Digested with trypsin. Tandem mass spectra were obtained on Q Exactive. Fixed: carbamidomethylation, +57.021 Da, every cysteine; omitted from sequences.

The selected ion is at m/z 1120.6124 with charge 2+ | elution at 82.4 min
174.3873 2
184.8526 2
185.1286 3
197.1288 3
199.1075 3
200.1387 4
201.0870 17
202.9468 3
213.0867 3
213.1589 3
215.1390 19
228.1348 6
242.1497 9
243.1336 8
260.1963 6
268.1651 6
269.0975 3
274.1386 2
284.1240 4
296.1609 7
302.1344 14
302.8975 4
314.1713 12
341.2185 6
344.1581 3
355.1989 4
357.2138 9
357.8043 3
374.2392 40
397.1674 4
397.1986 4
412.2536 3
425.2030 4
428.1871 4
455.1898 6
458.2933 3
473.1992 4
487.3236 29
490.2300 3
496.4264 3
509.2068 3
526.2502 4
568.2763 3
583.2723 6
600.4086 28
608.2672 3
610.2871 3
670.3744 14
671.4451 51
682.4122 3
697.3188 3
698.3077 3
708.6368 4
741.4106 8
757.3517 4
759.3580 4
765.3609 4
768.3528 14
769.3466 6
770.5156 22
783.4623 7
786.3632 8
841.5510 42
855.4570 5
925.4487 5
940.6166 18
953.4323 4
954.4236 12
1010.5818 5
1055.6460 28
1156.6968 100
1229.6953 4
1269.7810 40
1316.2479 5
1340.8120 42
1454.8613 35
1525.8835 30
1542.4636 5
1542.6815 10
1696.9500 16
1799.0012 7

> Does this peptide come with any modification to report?
Nope.

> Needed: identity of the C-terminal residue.
It is lysine (K).

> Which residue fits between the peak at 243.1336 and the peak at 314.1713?
The difference is 71.0377, which corresponds to alanine (A), residue mass 71.0371.

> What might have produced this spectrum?
  ELAETGNANAITDVAVALINIK | 99%

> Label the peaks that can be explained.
{"185.1286": "LA internal", "200.1387": "IN-CO internal", "201.0870": "AE internal", "215.1390": "a2", "228.1348": "IN internal", "242.1497": "AVA internal", "243.1336": "b2", "260.1963": "y2", "284.1240": "AET-H2O internal", "296.1609": "b3-H2O", "302.1344": "AET internal", "314.1713": "b3", "341.2185": "LIN internal", "344.1581": "TGNA internal", "357.2138": "y3-NH3", "374.2392": "y3", "412.2536": "ALIN internal", "425.2030": "b4-H2O", "487.3236": "y4", "526.2502": "b5-H2O", "583.2723": "b6-H2O", "600.4086": "y5", "671.4451": "y6", "697.3188": "b7-H2O", "698.3077": "b7-NH3", "768.3528": "b8-H2O", "769.3466": "b8-NH3", "770.5156": "y7", "786.3632": "b8", "841.5510": "y8", "940.6166": "y9", "953.4323": "b10-H2O", "954.4236": "b10-NH3", "1055.6460": "y10", "1156.6968": "y11", "1269.7810": "y12", "1340.8120": "y13", "1454.8613": "y14", "1525.8835": "y15", "1696.9500": "y17"}

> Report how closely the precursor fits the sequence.
The m/z should be 1120.6103 in theory, so the error is +1.9 ppm.

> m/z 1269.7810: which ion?
The peak at m/z 1269.7810 is assigned to y12, which represents the last 12 residues (ITDVAVALINIK), charge 1+.

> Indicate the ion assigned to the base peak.
Peak at m/z 1156.6968, assigned y11: the last 11 residues (TDVAVALINIK), charge 1+.